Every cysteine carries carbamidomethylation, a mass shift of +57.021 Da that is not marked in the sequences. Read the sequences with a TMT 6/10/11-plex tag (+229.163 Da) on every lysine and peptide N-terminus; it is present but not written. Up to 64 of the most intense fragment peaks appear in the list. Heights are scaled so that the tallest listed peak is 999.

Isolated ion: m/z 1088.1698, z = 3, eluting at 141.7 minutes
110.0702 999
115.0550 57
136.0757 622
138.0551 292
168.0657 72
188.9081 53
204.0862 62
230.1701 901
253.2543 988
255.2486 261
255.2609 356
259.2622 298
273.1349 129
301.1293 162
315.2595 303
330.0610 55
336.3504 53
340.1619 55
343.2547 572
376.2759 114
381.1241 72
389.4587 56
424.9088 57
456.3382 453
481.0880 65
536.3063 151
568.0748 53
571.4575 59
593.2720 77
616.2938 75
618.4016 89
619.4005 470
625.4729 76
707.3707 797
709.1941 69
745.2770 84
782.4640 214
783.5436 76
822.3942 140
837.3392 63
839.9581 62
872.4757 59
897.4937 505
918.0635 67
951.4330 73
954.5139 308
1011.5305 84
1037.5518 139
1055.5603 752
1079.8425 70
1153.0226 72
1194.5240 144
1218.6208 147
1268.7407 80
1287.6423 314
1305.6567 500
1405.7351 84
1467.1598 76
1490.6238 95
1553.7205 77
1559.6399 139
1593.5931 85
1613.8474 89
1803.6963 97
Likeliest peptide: IIYYDGTYSVHYGCFGADEN(+0.98)GNCK
Probability: 99%
Formula: C139[13C]8H210N32[15N]2O46S2
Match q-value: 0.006
Source protein: Retinol-binding protein 4 (MGAL_10B023796, A0A8B6BQI5)
Location: 503-526
Taxon: Mytilus galloprovincialis
Neutral mass: 3261.488 Da
Stretches of unproven order: V10-F15, G16-D18, G21-N22
Peak labels:
110.0702 999 imm(H)
115.0550 57 ?
136.0757 622 imm(Y)
138.0551 292 ?
168.0657 72 ?
188.9081 53 ?
204.0862 62 ?
230.1701 901 tag ion
253.2543 988 ?
255.2486 261 ?
255.2609 356 ?
259.2622 298 ?
273.1349 129 internal-HY-CO
301.1293 162 internal-HY
315.2595 303 a1
330.0610 55 ?
336.3504 53 ?
340.1619 55 ?
343.2547 572 b1
376.2759 114 y1
381.1241 72 internal-YGC
389.4587 56 ?
424.9088 57 ?
456.3382 453 b2
481.0880 65 ?
536.3063 151 y2
568.0748 53 ?
571.4575 59 ?
593.2720 77 ?
616.2938 75 ?
618.4016 89 ?
619.4005 470 b3
625.4729 76 ?
707.3707 797 y4
709.1941 69 ?
745.2770 84 ?
782.4640 214 b4
783.5436 76 ?
822.3942 140 y5
837.3392 63 ?
839.9581 62 ?
872.4757 59 ?
897.4937 505 b5
918.0635 67 ?
951.4330 73 y6
954.5139 308 b6
1011.5305 84 ?
1037.5518 139 b7-H2O
1055.5603 752 b7
1079.8425 70 ?
1153.0226 72 ?
1194.5240 144 y9
1218.6208 147 b8
1268.7407 80 ?
1287.6423 314 b9-H2O
1305.6567 500 b9
1405.7351 84 ?
1467.1598 76 ?
1490.6238 95 ?
1553.7205 77 ?
1559.6399 139 ?
1593.5931 85 ?
1613.8474 89 ?
1803.6963 97 ?

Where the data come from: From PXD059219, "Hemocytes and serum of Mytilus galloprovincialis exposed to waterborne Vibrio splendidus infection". This sample is of Mytilus galloprovincialis origin. The proteins were cleaved with trypsin. Measured on LTQ Orbitrap Elite.